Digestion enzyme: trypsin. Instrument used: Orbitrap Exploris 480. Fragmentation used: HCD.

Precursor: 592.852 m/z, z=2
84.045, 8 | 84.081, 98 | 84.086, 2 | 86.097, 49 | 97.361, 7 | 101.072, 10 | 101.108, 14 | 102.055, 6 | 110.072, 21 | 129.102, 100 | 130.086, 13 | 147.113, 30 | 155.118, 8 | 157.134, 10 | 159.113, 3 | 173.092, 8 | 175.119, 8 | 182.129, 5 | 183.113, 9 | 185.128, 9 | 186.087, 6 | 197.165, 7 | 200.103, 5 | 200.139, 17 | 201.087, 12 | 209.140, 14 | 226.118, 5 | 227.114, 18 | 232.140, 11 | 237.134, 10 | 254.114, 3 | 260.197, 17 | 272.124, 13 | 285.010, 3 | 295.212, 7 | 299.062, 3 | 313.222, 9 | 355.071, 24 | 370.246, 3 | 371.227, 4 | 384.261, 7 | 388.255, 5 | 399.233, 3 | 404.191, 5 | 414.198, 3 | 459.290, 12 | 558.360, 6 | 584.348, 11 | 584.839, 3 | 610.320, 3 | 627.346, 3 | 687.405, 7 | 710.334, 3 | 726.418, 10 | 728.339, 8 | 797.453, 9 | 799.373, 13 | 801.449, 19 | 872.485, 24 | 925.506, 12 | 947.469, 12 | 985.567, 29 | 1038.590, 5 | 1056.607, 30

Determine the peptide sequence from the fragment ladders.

The precursor ion (m/z 592.852, charge 2+) has a neutral mass of 1183.689 Da.

y fragments, read from the C-terminus, starting with one water and one proton (19.018):
y1 147.113: +128.095 = K
y2 260.197: +113.084 = L/I
y3 388.255: +128.058 = Q
y4 459.290: +71.035 = A
y5 558.360: +99.070 = V
y6 687.405: +129.045 = E
y7 801.449: +114.044 = N
y8 872.485: +71.036 = A
y9 985.567: +113.082 = L/I
y10 1056.607: +71.040 = A
Last y ion to MH+: 128.09 = K

Series: b; read from: N-terminus; start: a proton (1.007):
b2 200.139: +199.132 = perhaps A + K (order unknown)
b3 313.222: +113.083 = L/I
b4 384.261: +71.039 = A
b6 627.346: +243.085 = perhaps D + Q, or E + N, or G + W (order unknown)
b7 726.418: +99.072 = V
b8 797.453: +71.035 = A
b9 925.506: +128.053 = Q
b10 1038.590: +113.084 = L/I
From the final b ion to the whole peptide (MH+ minus water): 128.10 = K

For the matched peptide, KALANEVAQLK, the calculated mass is 1183.692 Da. The masses do not tell L from I, so that choice is not read from the ladders.

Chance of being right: 99%
Peaks accounted for: 129.102 -> y1-H2O, 84.081 -> imm K-NH3, 86.097 -> imm L/I, 1056.607 -> y10, 147.113 -> y1, 985.567 -> y9, 872.485 -> y8, 801.449 -> y7, 200.139 -> b2, 260.197 -> y2, 101.108 -> a1, 130.086 -> y1-NH3, 925.506 -> b9, 459.290 -> y4, 157.134 -> int AL-CO, 101.072 -> imm Q, 726.418 -> b7, 313.222 -> b3, 185.128 -> int AL, 797.453 -> b8, 183.113 -> b2-NH3, 84.045 -> imm E-H2O, 687.405 -> y6, 384.261 -> b4, 295.212 -> b3-H2O, 558.360 -> y5, 102.055 -> imm E, 186.087 -> int AN, 388.255 -> y3, 1038.590 -> b10, 200.103 -> int AQ, 182.129 -> b2-H2O, 371.227 -> y3-NH3, 627.346 -> b6, 414.198 -> int ANEV, 399.233 -> b8(2+), 610.320 -> b6-NH3, 370.246 -> y3-H2O